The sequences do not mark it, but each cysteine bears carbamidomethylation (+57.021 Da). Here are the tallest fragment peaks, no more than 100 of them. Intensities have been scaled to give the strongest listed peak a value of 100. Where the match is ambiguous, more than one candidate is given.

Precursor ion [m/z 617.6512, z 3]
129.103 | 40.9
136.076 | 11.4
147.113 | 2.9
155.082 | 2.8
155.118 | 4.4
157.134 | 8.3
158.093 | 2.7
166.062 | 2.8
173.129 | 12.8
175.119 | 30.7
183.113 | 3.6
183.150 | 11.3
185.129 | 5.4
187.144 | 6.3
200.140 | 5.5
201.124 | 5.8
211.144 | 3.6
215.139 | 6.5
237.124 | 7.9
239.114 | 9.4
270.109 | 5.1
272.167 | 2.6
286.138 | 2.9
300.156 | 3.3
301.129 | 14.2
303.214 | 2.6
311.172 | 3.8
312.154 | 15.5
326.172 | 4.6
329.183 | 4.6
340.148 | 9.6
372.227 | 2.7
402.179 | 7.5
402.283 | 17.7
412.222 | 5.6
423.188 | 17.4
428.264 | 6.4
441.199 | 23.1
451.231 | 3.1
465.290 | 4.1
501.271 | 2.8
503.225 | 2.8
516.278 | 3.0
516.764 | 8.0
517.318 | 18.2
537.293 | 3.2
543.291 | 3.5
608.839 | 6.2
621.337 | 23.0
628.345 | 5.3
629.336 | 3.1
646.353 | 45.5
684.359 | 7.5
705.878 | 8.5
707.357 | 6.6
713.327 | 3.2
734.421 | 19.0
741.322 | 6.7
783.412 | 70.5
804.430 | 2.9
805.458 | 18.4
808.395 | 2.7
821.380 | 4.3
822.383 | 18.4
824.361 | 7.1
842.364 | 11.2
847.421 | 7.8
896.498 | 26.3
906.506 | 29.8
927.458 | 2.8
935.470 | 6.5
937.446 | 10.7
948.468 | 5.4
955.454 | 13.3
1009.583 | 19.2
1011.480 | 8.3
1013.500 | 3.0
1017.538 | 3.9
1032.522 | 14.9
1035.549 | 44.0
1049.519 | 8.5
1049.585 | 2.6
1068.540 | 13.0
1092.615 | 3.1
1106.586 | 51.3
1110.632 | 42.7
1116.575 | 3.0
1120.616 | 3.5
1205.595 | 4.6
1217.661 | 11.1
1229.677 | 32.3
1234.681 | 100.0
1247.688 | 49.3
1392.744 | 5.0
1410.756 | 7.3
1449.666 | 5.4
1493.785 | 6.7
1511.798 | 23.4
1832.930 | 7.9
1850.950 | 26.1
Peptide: (-17.03)-QDITYHTLLHEDVKR (99%)
Chemical formula: C82H127N23O26
Theoretical neutral mass: 1849.9323 Da
Precursor mass error: -0.3 ppm
Explained intensity: 50%
Backbone bonds with an ion: 11 of 14
Taxon: Streptomyces rimosus
Neutral mass: 1849.932 Da
Ion assignments: 136.08 is immonium Y; 158.09 is y1-NH3; 175.12 is y1; 187.14 is int IT-CO; 215.14 is int IT; 239.11 is int HT; 301.13 is int YH; 303.21 is y2; 312.15 is a3; 340.15 is b3; 402.18 is int TYH; 402.28 is y3; 423.19 is b4-H2O; 441.20 is b4; 503.23 is int TYHT; 628.35 is y5-H2O; 646.35 is y5; 705.88 is y11++; 713.33 is a6; 741.32 is b6; 783.41 is y6; 804.43 is y13-NH3++; 824.36 is b7-H2O; 842.36 is b7; 896.50 is y7; 927.46 is a8; 937.45 is b8-H2O; 955.45 is b8; 1009.58 is y8; 1068.54 is b9; 1092.62 is y9-H2O; 1110.63 is y9; 1205.60 is b10; 1229.68 is y10-H2O; 1247.69 is y10; 1392.74 is y11-H2O; 1410.76 is y11; 1449.67 is b12; 1493.79 is y12-H2O; 1511.80 is y12; 1850.95 is precursor

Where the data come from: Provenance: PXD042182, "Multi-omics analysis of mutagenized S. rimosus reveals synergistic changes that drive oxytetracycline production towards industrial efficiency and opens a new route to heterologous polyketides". Species: Streptomyces rimosus subsp. rimosus. Experimental condition: material: cells. The sample was digested using trypsin. Measurements were performed with Q Exactive HF as the instrument. Processing: isotope clusters collapsed and converted to charge 1; other peaks left as measured.